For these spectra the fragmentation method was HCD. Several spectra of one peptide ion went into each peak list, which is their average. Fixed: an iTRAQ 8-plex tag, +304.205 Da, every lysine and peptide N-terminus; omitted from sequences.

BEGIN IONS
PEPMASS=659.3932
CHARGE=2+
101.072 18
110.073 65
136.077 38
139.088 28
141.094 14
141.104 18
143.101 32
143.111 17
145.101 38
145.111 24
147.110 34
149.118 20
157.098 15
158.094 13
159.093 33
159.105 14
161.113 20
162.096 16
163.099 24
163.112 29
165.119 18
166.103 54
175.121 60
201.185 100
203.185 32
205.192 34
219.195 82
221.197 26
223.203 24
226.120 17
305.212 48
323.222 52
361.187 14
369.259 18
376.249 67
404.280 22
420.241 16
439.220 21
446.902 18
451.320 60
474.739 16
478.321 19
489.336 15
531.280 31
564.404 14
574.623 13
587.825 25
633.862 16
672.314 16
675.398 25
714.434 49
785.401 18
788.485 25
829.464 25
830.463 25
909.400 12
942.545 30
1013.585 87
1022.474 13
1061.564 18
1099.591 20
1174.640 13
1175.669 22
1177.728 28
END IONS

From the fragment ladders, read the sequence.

The uncharged mass of the precursor at m/z 659.3932 (2+) is 1316.772 Da.

y series, C-terminal residue first, counted from water plus a proton (19.018):
y1 175.121: +156.103 = R
y ion 714.434: +539.313 = an unread stretch
y ion 829.464: +115.030 = D
y ion 942.545: +113.081 = L/I
From the final y ion to the full peptide (MH+): 375.23 = A with the terminal +304.21

With a proton (1.007) as the starting point, the b ladder from the N-terminus reads:
b1 376.249: +375.242 = A with the terminal +304.21
b2 489.336: +113.087 = L/I
b ion 675.398: +186.062 = a gap, perhaps W, or A + D, or E + G
b ion 788.485: +113.087 = L/I

Between the cleavages of b 675.398 and y 714.434, by the precursor mass: 71.05 = A
Between the cleavages of b 788.485 and y 175.121, by the precursor mass: 355.18 = an unread stretch

Reading, N- to C-terminus: ALDAL[355.18 Da]R (unresolved stretches are given as masses). Each L may be isoleucine.

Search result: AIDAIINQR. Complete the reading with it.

Gap 355.18 -> INQ (355.186)
The peptide's calculated mass is 1316.772 Da.

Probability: 99%
Peak labels: 175.121 [y1] | 714.434 [y6] | 829.464 [y7] | 942.545 [y8] | 376.249 [b1] | 489.336 [b2] | 675.398 [b4] | 788.485 [b5] | 158.094 [y1-NH3] | 101.072 [immonium Q] | 305.212 [whole tag] | 830.463 [y7 isotope]